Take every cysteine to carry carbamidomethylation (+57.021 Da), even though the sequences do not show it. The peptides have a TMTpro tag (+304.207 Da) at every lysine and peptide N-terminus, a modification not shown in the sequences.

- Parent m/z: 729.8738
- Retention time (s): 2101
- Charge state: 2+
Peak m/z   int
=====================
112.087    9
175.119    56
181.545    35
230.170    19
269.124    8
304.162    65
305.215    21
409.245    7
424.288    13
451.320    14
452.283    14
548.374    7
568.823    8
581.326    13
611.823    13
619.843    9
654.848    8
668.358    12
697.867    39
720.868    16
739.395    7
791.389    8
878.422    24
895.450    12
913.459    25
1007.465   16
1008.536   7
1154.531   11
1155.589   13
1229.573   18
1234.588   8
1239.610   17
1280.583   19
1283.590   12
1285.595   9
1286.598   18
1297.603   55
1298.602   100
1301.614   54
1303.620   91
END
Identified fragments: y2 (304.162); y1 (175.119); b6 (913.459); y8 (878.422); intact tag (305.215); parent-H2O^2+ (720.868); y9 (1007.465); b1 (452.283); b2 (581.326); b8 (1155.589); a1 (424.288); b3 (668.358); b6-H2O (895.450); imm(R-NH3) (112.087); y7 (791.389); b7-H2O (1008.536); b4 (739.395)
Peptide call: FESASSIEER
P(correct): 0.99
Molecular formula: C56[13C]7H100N14[15N]2O23
Calculated monoisotopic mass: 1457.7323 Da
Intensity explained: 36%
Cleavages seen: 7 of 9
From protein: CWF19-like protein 2 (Cwf19l2, Q8BG79)
Protein positions: 8-17
Taxon: Mus musculus

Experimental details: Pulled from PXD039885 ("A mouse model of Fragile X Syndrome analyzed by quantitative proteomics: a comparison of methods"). The biological source of the sample is Mus musculus. The study compares seven quantitative proteomics strategies (label-free DDA, BoxCar, DIA, and several TMTpro methods including MS2, SPS-MS3, real-time search and complementary ion quantification) on cerebellum from wild type and Fmr1 knockout mice, a model of Fragile X Syndrome. Four biological replicates per genotype, each pooled from three mice, were prepared. In TMT runs all samples of both genotypes are multiplexed in one run. Conditions of this sample: material: cerebellum; tmt mix: wild type and Fmr1 knockout. The enzyme used for digestion was trypsin. Measured on Orbitrap Eclipse (HCD).